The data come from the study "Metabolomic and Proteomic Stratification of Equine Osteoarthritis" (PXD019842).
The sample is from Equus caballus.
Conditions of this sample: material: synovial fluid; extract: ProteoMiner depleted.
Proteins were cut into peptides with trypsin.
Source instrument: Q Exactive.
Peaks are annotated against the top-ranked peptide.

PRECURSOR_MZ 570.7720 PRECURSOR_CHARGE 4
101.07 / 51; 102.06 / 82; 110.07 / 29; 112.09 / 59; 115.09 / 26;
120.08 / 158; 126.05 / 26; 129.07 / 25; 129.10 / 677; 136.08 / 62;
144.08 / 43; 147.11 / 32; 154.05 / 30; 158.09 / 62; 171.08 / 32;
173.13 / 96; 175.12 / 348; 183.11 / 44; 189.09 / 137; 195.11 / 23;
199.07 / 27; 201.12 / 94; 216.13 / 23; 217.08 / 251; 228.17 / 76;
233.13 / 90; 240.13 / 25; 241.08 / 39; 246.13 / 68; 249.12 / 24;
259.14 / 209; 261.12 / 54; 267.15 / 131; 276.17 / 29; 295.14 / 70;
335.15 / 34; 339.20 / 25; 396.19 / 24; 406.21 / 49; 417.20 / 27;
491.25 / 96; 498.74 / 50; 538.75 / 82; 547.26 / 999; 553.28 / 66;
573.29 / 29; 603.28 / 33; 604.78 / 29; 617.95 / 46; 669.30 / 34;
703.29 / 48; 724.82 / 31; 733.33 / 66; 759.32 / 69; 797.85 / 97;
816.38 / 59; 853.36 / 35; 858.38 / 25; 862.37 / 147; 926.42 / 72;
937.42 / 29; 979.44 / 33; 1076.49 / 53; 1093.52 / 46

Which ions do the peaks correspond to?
{"y1 +R": 175.12, "y2 +C(cam)": 335.15, "y3 +R": 491.25, "y3++": 246.13, "y6++ +LND": 417.20, "y7++ +Y": 498.74, "y8 +P": 1093.52, "y8++": 547.26, "y9++ +D": 604.78, "y10++ +E": 669.30, "y11++ +Q": 733.33, "y12++ +E": 797.85, "y13++ +E": 862.37, "y14++ +K": 926.42, "y14+++": 617.95, "b2 +IS": 201.12, "y1-NH3": 158.09, "y5-NH3": 703.29, "y6-NH3": 816.38, "y7-NH3": 979.44, "y8-NH3": 1076.49, "y8-NH3++": 538.75, "y11-NH3++": 724.82, "y13-H2O++": 853.36, "b2-H2O": 183.11, "a2": 173.13, "int(SE-CO)": 189.09, "int(SE-H2O)": 199.07, "int(SE)": 217.08, "int(VK)": 228.17, "int(PY-CO)": 233.13, "int(PY)": 261.12, "int(PYLND)": 603.28, "Q immonium": 101.07, "E immonium": 102.06, "R-NH3 immonium": 112.09, "Y immonium": 136.08}

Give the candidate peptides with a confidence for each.
ISEVKEEQEDPYLNDRC(cam)R 99%

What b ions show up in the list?
b2.

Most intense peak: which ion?
What appears at m/z 547.26 is y8++, namely the last 8 residues (PYLNDRCR), charge 2+.

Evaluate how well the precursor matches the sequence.
m/z calculated: 570.7695. Resulting error: +4.4 ppm.